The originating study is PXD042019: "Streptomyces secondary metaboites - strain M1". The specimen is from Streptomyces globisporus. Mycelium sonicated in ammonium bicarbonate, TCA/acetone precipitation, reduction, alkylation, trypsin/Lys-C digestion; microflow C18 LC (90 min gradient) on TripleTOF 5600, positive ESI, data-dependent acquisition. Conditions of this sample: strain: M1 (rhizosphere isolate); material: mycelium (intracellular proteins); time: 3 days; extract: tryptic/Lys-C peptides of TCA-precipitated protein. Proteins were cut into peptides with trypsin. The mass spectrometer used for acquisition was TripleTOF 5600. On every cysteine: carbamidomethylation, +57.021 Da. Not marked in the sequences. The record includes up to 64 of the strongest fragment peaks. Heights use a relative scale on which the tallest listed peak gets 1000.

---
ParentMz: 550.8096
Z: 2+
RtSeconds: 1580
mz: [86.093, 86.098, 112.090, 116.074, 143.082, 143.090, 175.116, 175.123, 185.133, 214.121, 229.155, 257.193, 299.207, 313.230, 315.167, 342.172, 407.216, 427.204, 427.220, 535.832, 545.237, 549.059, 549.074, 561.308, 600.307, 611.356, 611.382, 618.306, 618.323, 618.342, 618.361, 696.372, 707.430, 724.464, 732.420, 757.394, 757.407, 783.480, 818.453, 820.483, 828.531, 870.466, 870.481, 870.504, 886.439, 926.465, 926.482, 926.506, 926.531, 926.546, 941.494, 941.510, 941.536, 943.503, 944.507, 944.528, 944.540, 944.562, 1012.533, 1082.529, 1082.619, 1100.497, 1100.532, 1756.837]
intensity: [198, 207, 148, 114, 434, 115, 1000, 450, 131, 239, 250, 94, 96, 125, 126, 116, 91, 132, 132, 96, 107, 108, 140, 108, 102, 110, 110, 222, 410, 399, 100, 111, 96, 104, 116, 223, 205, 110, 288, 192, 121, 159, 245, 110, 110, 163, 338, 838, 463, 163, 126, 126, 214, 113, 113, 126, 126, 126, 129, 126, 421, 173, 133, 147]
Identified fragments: 175.116: y1, 926.506: b10, 143.082: b2, 618.323: y6, 870.481: y8-NH3, 214.121: b3, 757.394: y7-NH3, 86.098: imm(L/I), 941.510: y9-NH3, 611.356: b7, 561.308: y5, 600.307: y6-H2O, 707.430: b8-NH3
Best candidate: AAALRGALSDR
P(correct): 99%
Mods: none | Formula: C45H81N17O15 | Cleavages seen: 6 of 10 | From protein: Large ribosomal subunit protein uL4 (rplD, A0ABM9GSW8) | Position in protein: 107-117 | Order not fixed by the main ion series: L4-R5, L8-D10